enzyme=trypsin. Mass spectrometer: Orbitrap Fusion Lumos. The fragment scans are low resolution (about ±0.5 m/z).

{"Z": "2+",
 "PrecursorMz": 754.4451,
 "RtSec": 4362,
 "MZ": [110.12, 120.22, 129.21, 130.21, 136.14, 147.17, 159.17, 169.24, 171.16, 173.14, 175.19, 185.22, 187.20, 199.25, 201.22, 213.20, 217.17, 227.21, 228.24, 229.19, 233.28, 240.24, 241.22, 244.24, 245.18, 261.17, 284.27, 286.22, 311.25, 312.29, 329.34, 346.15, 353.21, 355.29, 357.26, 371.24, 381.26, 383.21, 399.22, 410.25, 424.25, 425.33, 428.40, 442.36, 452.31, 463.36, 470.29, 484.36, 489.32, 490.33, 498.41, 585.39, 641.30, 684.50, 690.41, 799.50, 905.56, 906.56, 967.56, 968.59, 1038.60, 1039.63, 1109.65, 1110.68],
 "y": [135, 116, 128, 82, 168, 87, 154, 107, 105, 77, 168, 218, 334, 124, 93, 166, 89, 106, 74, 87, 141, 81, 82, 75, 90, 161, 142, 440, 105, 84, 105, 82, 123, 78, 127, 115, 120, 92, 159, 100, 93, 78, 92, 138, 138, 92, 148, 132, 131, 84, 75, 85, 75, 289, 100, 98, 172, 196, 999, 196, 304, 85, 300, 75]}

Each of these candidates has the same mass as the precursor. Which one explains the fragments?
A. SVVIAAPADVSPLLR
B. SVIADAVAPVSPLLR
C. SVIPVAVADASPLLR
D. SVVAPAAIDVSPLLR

Option: A; peptide: SVVIAAPADVSPLLR.

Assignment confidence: 0.99
Assignments: 175.19 [y1] | 498.41 [y4] | 585.39 [y5] | 684.50 [y6] | 799.50 [y7] | 967.56 [y9] | 484.36 [y9++] | 1038.60 [y10] | 1109.65 [y11] | 187.20 [b2] | 286.22 [b3] | 399.22 [b4] | 470.29 [b5] | 383.21 [y3-H2O] | 381.26 [b4-H2O] | 452.31 [b5-H2O] | 905.56 [b10-H2O] | 159.17 [a2] | 371.24 [a4] | 442.36 [a5] | 968.59 [y9 isotope] | 1039.63 [y10 isotope] | 1110.68 [y11 isotope]